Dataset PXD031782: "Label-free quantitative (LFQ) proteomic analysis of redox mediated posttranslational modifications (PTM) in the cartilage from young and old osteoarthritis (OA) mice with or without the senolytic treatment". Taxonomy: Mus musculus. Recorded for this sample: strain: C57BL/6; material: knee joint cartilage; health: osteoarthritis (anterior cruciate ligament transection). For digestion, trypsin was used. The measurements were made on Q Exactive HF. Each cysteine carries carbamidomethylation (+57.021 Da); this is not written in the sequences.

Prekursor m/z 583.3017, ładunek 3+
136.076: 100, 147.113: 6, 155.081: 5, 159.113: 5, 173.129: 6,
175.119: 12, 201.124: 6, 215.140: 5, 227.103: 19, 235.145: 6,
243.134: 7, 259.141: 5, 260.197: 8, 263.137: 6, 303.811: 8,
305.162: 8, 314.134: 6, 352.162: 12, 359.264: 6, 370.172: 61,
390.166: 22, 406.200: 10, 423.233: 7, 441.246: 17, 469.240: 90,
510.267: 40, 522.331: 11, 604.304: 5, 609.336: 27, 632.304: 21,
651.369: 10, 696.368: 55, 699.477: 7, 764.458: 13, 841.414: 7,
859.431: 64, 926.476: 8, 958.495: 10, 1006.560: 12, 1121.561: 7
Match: ISLSPEYVYSVSTFR (99%)
Modified residues: none
Molecular formula: C81H122N18O25
Calculated monoisotopic mass: 1746.8829 Da
Mass error: +0.2 ppm
Matched intensity: 55%
Bond coverage: 9 of 14
Protein: Collagen alpha-3(VI) chain (Col6a3, E9PWQ3)
Taxon: Mus musculus
Peak assignments: y1 175.12, y3 423.23, y4 510.27, y5 609.34, y6 696.37, y7 859.43, y8 958.50, y9 1121.56, b2 201.12, y2-NH3 305.16, y7-H2O 841.41, a2 173.13, internal PE 227.10, internal YV-CO 235.15, internal YV 263.14, internal SPE 314.13, internal PEY 390.17, imm. Y 136.08